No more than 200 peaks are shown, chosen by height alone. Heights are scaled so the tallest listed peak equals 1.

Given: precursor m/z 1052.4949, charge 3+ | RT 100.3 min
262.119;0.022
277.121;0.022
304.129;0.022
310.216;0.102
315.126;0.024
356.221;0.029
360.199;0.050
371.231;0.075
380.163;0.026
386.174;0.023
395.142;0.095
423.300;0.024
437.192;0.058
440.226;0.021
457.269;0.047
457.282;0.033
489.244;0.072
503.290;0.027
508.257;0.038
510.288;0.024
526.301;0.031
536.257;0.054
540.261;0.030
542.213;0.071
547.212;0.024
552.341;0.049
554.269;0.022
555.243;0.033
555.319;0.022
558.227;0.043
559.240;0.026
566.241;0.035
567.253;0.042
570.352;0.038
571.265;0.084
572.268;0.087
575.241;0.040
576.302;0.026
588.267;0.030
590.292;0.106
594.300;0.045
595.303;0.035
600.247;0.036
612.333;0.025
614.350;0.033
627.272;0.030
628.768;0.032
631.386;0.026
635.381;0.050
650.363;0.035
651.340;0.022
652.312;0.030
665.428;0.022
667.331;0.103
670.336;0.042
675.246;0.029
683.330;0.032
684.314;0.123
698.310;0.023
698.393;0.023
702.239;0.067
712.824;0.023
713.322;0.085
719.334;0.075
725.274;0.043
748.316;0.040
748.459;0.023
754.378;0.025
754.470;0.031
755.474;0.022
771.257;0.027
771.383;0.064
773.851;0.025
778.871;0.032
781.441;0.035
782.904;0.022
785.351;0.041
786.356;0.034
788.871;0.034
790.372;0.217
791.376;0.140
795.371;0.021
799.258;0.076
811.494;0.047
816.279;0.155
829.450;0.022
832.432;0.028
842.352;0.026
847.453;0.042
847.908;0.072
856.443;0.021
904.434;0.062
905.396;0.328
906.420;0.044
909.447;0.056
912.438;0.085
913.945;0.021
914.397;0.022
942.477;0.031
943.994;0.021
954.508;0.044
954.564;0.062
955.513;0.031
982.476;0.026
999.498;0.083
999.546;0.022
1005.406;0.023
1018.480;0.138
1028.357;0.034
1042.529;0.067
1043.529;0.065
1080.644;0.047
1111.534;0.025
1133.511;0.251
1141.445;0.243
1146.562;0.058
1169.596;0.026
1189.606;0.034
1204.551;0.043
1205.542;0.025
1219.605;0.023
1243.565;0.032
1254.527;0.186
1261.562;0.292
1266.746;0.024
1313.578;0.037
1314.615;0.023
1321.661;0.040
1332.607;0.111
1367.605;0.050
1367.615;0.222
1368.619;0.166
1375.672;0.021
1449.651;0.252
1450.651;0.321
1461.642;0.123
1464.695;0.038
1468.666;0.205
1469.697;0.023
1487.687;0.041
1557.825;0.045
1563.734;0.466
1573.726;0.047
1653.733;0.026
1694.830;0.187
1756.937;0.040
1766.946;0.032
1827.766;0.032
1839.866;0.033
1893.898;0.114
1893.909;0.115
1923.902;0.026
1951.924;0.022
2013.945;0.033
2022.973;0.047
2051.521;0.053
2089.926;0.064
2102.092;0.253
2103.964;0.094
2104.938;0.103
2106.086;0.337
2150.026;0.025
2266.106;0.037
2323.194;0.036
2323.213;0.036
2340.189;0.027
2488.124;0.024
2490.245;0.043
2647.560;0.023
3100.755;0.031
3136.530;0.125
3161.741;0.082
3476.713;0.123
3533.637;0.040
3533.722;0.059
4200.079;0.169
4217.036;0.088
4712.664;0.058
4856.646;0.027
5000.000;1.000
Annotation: y3+ at 360.199, y4+ at 489.244, y5+ at 590.292, y6+ at 719.334, y7+ at 790.372, y8+ at 905.396, y9+ at 1018.480, y10+ at 1133.511, y10++ at 567.253, y11+ at 1204.551, y12+ at 1261.562, y13+ at 1332.607, y14+ at 1461.642, y22+ at 2340.189, b3+ at 395.142, b4+ at 542.213, b5+ at 702.239, b6+ at 816.279, b8+ at 1028.357, b9+ at 1141.445, b10+ at 1254.527, b11+ at 1367.615, b12+ at 1468.666, b14+ at 1694.830, b17+ at 1951.924, b18+ at 2022.973, y12-H2O+ at 1243.565, y15-H2O++ at 778.871, y18-H2O++ at 942.477, y19-NH3++ at 999.498, y22-NH3+ at 2323.194, b6-NH3+ at 799.258, b12-H2O+ at 1450.651, b13-H2O+ at 1563.734, internal-LLE at 356.221, internal-TLLE at 457.269, internal-PDIIL at 552.341, y7+ iso1 at 791.376, b11+ iso1 at 1368.619
Possible identities:
1. AC[+57.0215]YFC[+57.0215]NPDIILTLLEAGADIDAETEQGR	high
Elemental formula: C135H211N35O48S2 | Precursor error: +1.3 ppm | Precursor neutral mass: 3154.463 Da | Residues the ladder does not order: A1-Y3, P7-D8, Q26-R28

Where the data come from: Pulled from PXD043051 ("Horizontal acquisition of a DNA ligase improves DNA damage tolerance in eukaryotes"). Source organism: Adineta vaga. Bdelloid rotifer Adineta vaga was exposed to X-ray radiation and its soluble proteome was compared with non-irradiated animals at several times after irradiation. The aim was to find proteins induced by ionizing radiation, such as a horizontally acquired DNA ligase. Proteolysis: trypsin. Spectra from timsTOF Pro.